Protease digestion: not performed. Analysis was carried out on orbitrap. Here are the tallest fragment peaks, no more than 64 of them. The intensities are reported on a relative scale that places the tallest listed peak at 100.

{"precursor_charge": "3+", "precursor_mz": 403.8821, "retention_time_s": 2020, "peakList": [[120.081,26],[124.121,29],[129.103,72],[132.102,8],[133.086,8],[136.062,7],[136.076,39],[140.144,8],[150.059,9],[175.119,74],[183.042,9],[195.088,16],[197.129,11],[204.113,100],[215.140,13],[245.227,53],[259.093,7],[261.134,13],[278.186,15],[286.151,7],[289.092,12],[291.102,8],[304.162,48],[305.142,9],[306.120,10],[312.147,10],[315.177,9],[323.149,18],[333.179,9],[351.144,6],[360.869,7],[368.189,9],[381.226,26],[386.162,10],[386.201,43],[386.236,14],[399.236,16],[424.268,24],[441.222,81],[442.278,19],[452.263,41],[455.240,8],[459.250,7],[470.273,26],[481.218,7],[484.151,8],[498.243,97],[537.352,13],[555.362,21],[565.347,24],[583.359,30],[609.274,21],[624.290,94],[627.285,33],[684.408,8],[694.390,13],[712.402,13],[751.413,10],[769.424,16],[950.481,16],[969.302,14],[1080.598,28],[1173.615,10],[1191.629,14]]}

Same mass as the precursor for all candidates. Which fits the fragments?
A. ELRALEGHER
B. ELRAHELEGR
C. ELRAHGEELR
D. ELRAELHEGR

ELRALEGHER, choice A. The matched b and y ions number 11 for A, 4 for B, 4 for C and 6 for D.

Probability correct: 99%
Interpreted peaks:
* 498.243 = y4
* 441.222 = y3
* 175.119 = y1
* 304.162 = y2
* 452.263 = b4-H2O
* 627.285 = y5
* 583.359 = b5
* 1080.598 = y9
* 470.273 = b4
* 381.226 = b3-H2O
* 565.347 = b5-H2O
* 555.362 = a5
* 609.274 = y5-H2O
* 442.278 = a4
* 950.481 = y8-NH3
* 769.424 = b7
* 399.236 = b3
* 195.088 = internal GH
* 215.140 = a2
* 712.402 = b6
* 694.390 = b6-H2O
* 751.413 = b7-H2O
* 305.142 = y5-H2O++
* 684.408 = a6
* 481.218 = y4-NH3
* 286.151 = y2-H2O
* 360.869 = y9+++